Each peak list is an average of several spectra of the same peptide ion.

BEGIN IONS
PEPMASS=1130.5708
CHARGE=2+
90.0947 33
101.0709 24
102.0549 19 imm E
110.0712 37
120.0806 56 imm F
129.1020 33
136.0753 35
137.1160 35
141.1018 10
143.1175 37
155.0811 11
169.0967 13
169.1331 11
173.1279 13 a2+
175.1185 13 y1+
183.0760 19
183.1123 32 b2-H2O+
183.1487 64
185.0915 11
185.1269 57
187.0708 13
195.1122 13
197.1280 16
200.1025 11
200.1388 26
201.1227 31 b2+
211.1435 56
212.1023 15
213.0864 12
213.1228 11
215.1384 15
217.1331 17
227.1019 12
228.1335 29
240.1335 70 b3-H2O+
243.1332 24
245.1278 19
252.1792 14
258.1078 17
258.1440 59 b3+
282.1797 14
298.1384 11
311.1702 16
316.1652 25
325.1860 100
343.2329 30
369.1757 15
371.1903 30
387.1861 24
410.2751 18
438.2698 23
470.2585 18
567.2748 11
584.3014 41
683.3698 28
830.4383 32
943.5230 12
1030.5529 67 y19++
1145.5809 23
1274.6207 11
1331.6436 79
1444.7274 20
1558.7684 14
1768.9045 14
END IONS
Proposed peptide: LSGLEPLN(deam)IGEDSLFVN(deam)VGER
Certainty: 0.55
Other contenders: ITKGEDLREQGYMGLHTVGR, 0.15

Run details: Species of origin: Escherichia coli. Frag. method: HCD.